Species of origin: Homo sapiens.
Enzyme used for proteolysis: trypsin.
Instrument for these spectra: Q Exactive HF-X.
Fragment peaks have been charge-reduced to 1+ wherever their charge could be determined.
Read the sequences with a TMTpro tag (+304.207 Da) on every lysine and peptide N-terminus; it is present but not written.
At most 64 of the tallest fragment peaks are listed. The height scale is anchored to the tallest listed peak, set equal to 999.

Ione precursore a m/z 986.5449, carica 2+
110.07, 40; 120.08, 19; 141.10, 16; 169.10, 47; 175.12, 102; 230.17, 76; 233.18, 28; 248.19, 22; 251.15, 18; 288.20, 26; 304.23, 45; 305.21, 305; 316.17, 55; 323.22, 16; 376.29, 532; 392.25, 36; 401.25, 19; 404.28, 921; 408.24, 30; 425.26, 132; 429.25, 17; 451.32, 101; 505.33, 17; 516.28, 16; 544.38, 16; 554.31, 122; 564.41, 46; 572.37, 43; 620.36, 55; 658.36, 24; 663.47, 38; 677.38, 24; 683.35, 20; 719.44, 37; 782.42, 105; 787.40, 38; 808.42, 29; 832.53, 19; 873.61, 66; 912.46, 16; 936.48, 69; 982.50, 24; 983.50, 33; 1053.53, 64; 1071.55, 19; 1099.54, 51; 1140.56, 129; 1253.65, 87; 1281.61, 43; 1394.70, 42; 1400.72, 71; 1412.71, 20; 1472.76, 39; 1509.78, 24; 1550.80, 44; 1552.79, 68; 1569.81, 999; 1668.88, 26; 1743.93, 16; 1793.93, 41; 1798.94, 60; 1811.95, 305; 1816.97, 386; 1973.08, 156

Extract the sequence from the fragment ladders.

The precursor has m/z 986.5449 and charge 2+, which gives a neutral mass of 1971.075 Da.

The y series is read from the C-terminus and starts from water plus a proton (19.018):
y1 175.12: +156.10 = R
y2 288.20: +113.08 = L/I
y3 425.26: +137.06 = H
y4 554.31: +129.05 = E
y5 683.35: +129.04 = E
y6 782.42: +99.07 = V
y8 982.50: +200.08 = tentatively A + E, or C + P, order unknown
y9 1053.53: +71.03 = A
y10 1140.56: +87.03 = S
y11 1253.65: +113.09 = L/I
y12 1400.72: +147.07 = F
Last y -> MH+ (whole peptide): 571.36 = residues left unassigned

The b ions, taken from the N-terminus, build up from a proton (1.007):
b1 404.28: +403.27 = V with the terminal +304.21
b3 572.37: +168.09 = tentatively A + P, order unknown
b4 719.44: +147.07 = F
b5 832.53: +113.09 = L/I

Result: V{168.09}FLSA{200.08}VEEHLR, incomplete where a mass is shown. Any L could be I.

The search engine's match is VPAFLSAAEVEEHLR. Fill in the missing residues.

PA accounts for the 168.09 gap (calc. 168.090).
AE accounts for the 200.08 gap (calc. 200.080).
Its calculated mass is 1971.075 Da, and the precursor gives 1971.075.

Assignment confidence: almost certain, 99%
Marked peaks:
- y(1) +R, 175.12
- y(2) +L, 288.20
- y(3) +H, 425.26
- y(4) +E, 554.31
- y(5) +E, 683.35
- y(6) +V, 782.42
- y(8) +AE, 982.50
- y(9) +A, 1053.53
- y(10) +S, 1140.56
- y(11) +L, 1253.65
- y(12) +F, 1400.72
- b(1) +V, 404.28
- b(3) +PA, 572.37
- b(4) +F, 719.44
- b(5) +L, 832.53
- y(3)-17, 408.24
- y(14)-18, 1550.80
- a(1), 376.29
- a(3), 544.38
- PA-28 internal, 141.10
- PA internal, 169.10
- HL internal, 251.15
- PAF internal, 316.17
- PAFL internal, 429.25
- PAFLS internal, 516.28
- H immonium, 110.07
- F immonium, 120.08
- tag ion, 305.21